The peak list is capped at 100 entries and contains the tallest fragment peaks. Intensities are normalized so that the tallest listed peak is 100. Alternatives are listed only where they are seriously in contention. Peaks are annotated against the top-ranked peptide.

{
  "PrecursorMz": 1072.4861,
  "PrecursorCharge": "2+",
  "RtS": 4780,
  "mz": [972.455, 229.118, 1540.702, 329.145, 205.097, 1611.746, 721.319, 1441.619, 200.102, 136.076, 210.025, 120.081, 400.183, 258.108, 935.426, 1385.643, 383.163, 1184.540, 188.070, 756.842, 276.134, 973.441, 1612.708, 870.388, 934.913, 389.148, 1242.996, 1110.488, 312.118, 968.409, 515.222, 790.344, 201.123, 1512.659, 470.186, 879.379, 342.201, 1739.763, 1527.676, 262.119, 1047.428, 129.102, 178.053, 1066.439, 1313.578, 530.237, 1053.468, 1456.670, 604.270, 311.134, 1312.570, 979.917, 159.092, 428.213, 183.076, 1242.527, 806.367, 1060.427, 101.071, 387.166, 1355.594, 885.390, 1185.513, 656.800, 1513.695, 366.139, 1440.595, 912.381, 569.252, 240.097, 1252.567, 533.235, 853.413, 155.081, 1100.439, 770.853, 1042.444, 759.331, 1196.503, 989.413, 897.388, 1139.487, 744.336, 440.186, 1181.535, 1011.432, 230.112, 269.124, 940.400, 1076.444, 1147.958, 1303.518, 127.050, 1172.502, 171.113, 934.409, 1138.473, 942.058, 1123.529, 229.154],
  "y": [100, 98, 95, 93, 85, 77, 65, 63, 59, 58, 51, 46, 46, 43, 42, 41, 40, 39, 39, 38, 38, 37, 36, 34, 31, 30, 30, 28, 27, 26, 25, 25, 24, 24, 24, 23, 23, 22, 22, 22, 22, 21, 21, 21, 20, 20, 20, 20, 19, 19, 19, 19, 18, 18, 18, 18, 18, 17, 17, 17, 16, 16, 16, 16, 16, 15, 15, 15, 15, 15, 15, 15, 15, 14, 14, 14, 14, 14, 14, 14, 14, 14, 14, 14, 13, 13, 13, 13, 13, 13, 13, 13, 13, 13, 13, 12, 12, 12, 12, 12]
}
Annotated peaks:
- 205.097: y1
- 276.134: y2
- 533.235: y4
- 604.270: y5
- 1172.502: y10
- 1385.643: y12
- 1456.670: y13
- 229.118: b2
- 342.201: b3
- 759.331: b7
- 972.455: b9
- 1184.540: b11
- 656.800: b12++
- 1441.619: b13
- 721.319: b13++
- 1540.702: b14
- 770.853: b14++
- 1611.746: b15
- 806.367: b15++
- 934.913: b17++
- 387.166: y3-H2O
- 515.222: y4-H2O
- 201.123: a2
- 200.102: int(AAG)
- 258.108: int(DAA)
- 311.134: int(AQE-H2O)
- 329.145: int(AQE)
- 389.148: int(LC[+57.0215]D)
- 400.183: int(AQEA)
- 428.213: int(QEVA)
- 470.186: int(PDQE)
- 569.252: int(PDQEV)
- 101.071: immonium Q
- 159.092: immonium W
Candidate: VELC[+57.0215]DAAGRPDQEVAQEAW - confident
Molecular formula: C90H138N26O33S; Calculated monoisotopic mass: 2142.9640 Da; Explained intensity: 49%; Bond coverage: 12 of 18; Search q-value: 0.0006; Source protein: Ubiquitin carboxyl-terminal hydrolase 11 (USP11, P51784); Position in protein: 425-443; Neutral mass: 2142.958 Da

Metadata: The specimen is from Homo sapiens. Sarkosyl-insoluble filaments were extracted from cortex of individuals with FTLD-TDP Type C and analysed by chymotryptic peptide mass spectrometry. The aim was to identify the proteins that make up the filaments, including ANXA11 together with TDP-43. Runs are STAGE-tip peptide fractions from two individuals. Conditions of this sample: material: prefrontal cortex, sarkosyl-insoluble filament extract; clinical group: FTLD-TDP type C; extract: sarkosyl-insoluble, chymotrypsin digest; fraction: 1. The digestion used chymotrypsin. Instrument used: Q Exactive Plus. Fragmentation used: HCD.